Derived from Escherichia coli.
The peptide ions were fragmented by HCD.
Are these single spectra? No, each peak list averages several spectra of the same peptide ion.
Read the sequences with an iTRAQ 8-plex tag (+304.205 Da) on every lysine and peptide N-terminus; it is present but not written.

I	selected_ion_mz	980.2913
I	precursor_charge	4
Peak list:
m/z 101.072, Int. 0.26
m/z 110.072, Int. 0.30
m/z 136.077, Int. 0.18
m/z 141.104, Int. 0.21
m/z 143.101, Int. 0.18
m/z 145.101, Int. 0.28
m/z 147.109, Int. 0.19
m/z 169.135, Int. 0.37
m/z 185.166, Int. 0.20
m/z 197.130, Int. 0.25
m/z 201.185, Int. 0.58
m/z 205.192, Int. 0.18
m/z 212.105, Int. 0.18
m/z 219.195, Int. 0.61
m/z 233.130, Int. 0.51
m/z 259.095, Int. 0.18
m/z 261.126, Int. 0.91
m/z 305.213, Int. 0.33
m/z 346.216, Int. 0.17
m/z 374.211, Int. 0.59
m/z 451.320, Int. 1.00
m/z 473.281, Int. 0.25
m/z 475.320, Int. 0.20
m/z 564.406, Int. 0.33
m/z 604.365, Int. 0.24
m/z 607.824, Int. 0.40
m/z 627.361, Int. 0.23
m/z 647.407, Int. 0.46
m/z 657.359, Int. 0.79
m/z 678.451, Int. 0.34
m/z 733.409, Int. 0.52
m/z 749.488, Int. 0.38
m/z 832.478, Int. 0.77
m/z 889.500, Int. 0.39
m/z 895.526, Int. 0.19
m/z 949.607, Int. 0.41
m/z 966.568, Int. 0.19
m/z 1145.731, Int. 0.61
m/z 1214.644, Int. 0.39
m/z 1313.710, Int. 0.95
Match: GIEEVGPNNVPYIVATITSNSAGGQPVSLANLK
Match confidence: strong, 90%
Mods: only the fixed ones | Molecular formula: C159[13C]14H285N45[15N]2O55 | Monoisotopic mass: 3917.1360 Da | Protein: Tryptophanase (tnaA, P0A853) | Protein positions: 179-211 | Stretches of unproven order: G1-I2, P7-N9, P11-Q25, P26-V27, S28-L29
Peak identities: 451.320 [y1]; 1313.710 [b10]; 261.126 [internal PY]; 832.478 [b5]; 1145.731 [y8]; 374.211 [internal PYI]; 733.409 [b4]; 233.130 [internal PY-CO]; 949.607 [y6]; 1214.644 [b9]; 889.500 [b6]; 749.488 [y4]; 169.135 [internal VP-CO]; 678.451 [y3]; 564.406 [y2]; 305.213 [intact tag]; 101.072 [imm(Q)]; 473.281 [internal VPYI]; 197.130 [internal VP]; 604.365 [b3]; 475.320 [b2]; 136.077 [imm(Y)]; 212.105 [internal PN]; 259.095 [internal EE]